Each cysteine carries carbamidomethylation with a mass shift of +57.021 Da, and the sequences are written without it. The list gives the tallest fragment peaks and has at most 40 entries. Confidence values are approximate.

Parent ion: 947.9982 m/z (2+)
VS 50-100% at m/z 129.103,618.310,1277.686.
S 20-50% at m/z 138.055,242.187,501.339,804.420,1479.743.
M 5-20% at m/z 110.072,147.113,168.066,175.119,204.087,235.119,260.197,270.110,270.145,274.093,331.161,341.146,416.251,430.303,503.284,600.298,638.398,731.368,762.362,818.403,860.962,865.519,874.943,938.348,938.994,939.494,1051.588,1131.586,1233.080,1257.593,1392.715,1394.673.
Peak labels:
m/z 147.113: y1
m/z 260.197: y2
m/z 430.303: y4
m/z 501.339: y5
m/z 638.398: y6
m/z 865.519: y8
m/z 1051.588: y10
m/z 1277.686: y12
m/z 1392.715: y13
m/z 1479.743: y14
m/z 804.420: y15(2+)
m/z 860.962: y16(2+)
m/z 416.251: b4
m/z 503.284: b5
m/z 618.310: b6
m/z 1257.593: b12
m/z 818.403: b16(2+)
m/z 874.943: b17(2+)
m/z 129.103: y1-H2O
m/z 242.187: y2-H2O
m/z 731.368: y14-H2O(2+)
m/z 270.145: b3-H2O
m/z 600.298: b6-H2O
m/z 938.994: p-H2O(2+)
m/z 331.161: int KSD
m/z 110.072: imm. H
m/z 939.494: p-H2O(2+)+i
Best match: SSLKSDPEGENIHAGLLK [near certain]
PTMs: none
Formula: C81H135N23O29
Monoisotopic mass: 1893.9796 Da
Share of listed intensity explained: 82%
Bonds covered: 12 of 17
Protein: Pyridoxal-dependent decarboxylase domain-containing protein 1 (PDXDC1, Q6P996)
Residues whose order the peaks leave open: P7-E8, G9-E10, N11-I12, G15-L16

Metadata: Derived from Homo sapiens. The sample: material: bladder tissue; method: LC-MS/MS, Q Exactive HF. The protein sample was treated with trypsin for digestion. Fragmented using HCD.